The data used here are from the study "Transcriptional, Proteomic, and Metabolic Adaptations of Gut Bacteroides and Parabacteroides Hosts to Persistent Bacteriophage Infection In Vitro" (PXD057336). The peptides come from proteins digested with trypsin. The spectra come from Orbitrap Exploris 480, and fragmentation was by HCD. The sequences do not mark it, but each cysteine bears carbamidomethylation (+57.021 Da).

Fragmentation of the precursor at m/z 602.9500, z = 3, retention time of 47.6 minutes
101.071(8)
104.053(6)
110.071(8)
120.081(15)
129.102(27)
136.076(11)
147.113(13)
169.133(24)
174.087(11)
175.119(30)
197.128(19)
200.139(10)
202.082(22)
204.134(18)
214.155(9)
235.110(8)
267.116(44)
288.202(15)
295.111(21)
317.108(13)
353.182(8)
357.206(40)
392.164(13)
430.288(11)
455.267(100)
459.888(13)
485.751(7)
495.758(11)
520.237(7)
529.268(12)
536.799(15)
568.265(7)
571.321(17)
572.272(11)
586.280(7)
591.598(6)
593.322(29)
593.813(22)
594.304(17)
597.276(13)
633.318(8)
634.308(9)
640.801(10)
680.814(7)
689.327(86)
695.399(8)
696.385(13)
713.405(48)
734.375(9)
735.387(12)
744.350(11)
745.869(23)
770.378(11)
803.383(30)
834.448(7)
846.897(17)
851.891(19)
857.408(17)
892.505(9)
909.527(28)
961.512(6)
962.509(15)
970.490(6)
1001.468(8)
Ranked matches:
* NSDLPHRQDFCYVR | 0.99
PTMs: only the fixed ones
Monoisotopic mass: 1805.8268 Da
Error: +0.8 ppm
Intensity explained: 30%
Bond coverage: 9 of 13
Precursor neutral mass: 1805.828 Da
Identified fragments:
- y1, 175.119
- y4, 597.276
- y5, 744.350
- y8 2+, 572.272
- y9 2+, 640.801
- y10 2+, 689.327
- y11 2+, 745.869
- y12 2+, 803.383
- y13 2+, 846.897
- b2, 202.082
- b3, 317.108
- y10-NH3 2+, 680.814
- a2, 174.087
- internal-PHRQD, 634.308
- Q immonium, 101.071
- H immonium, 110.071
- F immonium, 120.081
- Y immonium, 136.076
Probable co-eluting peptide: MYPVPADVRR (2+), giving b2 295.111, b3 392.164, y3 430.288, y6 713.405, y8 909.527